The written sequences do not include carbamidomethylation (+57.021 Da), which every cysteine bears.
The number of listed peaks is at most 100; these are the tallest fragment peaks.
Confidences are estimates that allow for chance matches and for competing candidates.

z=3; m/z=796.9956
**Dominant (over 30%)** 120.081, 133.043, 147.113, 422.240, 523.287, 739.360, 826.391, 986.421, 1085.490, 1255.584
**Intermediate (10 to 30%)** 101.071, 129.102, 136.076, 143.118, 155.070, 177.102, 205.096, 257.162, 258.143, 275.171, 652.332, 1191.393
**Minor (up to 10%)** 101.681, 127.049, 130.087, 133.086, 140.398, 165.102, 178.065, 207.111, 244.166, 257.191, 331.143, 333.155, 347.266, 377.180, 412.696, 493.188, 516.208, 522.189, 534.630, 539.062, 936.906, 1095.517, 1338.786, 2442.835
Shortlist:
1) GFQCCSSFCGIVCSSETFQK: 0.99
Modified residues: only the fixed ones
Formula: C99H149N27O34S4
Precursor error: +0.3 ppm
Explained intensity: 79%
Cleavages seen: 14 of 19
Protein's organism: Homo sapiens
Matched peaks: 101.071 -> Imm-Q | 120.081 -> Imm-F | 129.102 -> y1-H2O | 130.087 -> y1-NH3 | 133.043 -> Imm-C(cam) | 147.113 -> y1 | 177.102 -> a2 | 205.096 -> b2 | 257.162 -> y2-H2O | 258.143 -> y2-NH3 | 275.171 -> y2 | 331.143 -> internal CGI | 333.155 -> b3 | 377.180 -> internal TFQ | 422.240 -> y3 | 493.188 -> b4 | 523.287 -> y4 | 652.332 -> y5 | 739.360 -> y6 | 826.391 -> y7 | 986.421 -> y8 | 1085.490 -> y9 | 1191.393 -> b10 | 1255.584 -> y11

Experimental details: The sample comes from Homo sapiens. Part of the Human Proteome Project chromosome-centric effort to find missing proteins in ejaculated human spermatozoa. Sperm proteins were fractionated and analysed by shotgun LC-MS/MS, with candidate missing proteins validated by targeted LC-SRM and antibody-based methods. Recorded for this sample: material: ejaculated spermatozoa. The enzyme used for digestion was trypsin. Fragment ions were generated by HCD.